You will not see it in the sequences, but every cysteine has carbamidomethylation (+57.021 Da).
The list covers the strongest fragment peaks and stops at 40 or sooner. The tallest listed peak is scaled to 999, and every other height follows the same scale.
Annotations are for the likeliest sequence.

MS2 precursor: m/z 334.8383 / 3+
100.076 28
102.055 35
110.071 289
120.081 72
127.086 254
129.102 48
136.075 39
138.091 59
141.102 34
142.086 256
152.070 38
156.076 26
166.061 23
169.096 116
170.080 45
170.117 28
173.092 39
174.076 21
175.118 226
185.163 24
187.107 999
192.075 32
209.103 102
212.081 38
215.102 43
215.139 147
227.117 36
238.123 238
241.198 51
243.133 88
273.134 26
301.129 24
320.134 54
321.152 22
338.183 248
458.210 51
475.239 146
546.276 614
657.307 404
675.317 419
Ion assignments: a2 (187.107), y4 (546.276), y5 (675.317), y5-18 (657.307), H immonium (110.071), y2 (338.183), y3(2+) (238.123), y1 (175.118), internal IE-28 (215.139), y3 (475.239), internal AH (209.103), internal IE (243.133), y3-17 (458.210), b2 (215.102), Y immonium (136.075), E immonium (102.055), internal HY-28 (273.134), internal HY (301.129), y2-17 (321.152)
Potential peptides:
1) DVIEAHYR | 0.99
Modified residues: none; Elemental formula: C44H67N13O14; Theoretical neutral mass: 1001.4930 Da; Mass error: +0.0 ppm; Intensity explained: 76%; Bond coverage: 6 of 7; From protein: Glutamine synthetase (DASC09_038540, A0AAV5QPD4); Position in protein: 170-177; Precursor neutral mass: 1001.493 Da; Order taken from the database: D1-V2

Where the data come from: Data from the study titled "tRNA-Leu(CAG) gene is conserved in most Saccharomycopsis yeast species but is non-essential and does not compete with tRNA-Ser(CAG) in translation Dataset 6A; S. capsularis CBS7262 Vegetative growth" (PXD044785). This one is from Saccharomycopsis capsularis. The study asks whether the conserved tRNA-Leu(CAG) gene in Saccharomycopsis yeasts causes CUG codons to be translated as leucine, particularly during sporulation. This dataset profiles the proteome of vegetatively grown S. capsularis CBS7262. One sample was analysed as a fractionated digest and as a whole cell lysate, to check CUG codon translation by mass spectrometry. Cells scraped from YPD agar; Preomics iST lysis, LysC/trypsin digestion, optional iST column fractionation; C18 nanoLC (60 min for fractions, 180 min for whole lysate) on Q Exactive, DDA top-12 HCD. The sample: strain: CBS7262; material: cells; time: vegetative growth, 3 days; medium: YPD agar. The digesting enzyme was trypsin. Tandem mass spectra were obtained on Q Exactive. Note that fragments of known charge are reported as if singly charged.